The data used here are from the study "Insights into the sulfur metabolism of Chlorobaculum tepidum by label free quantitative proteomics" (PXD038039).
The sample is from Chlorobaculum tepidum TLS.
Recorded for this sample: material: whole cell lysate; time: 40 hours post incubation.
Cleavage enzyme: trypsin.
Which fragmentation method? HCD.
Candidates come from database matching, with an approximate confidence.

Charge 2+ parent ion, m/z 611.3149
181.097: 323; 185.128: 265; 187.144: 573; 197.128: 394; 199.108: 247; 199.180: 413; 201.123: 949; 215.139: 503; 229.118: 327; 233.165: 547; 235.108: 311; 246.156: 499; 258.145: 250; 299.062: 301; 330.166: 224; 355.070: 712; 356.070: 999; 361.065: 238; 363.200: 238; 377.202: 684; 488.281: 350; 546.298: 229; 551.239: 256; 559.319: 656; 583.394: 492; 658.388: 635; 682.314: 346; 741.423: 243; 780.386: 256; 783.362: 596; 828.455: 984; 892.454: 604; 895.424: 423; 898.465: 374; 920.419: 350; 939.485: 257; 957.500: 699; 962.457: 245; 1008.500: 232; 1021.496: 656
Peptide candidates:
- SLESM(ox)VALEAR (90%)
PTMs: oxidation on M5; Mass error: +6.7 ppm; Explained intensity: 36%; Cleavages seen: 6 of 10; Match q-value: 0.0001; Protein match: magnesium chelatase (bchH-1, Q8KB39); Residues: 1153-1163; Protein's organism: Chlorobaculum tepidum
Fragment matches: 246.156 = y2 +AR, 488.281 = y4 +LE, 559.319 = y5 +A, 658.388 = y6 +V, 892.454 = y8 +SM(ox), 1021.496 = y9 +E, 201.123 = b2 +SL, 330.166 = b3 +E, 741.423 = y7-CH4SO, 828.455 = y8-CH4SO, 957.500 = y9-CH4SO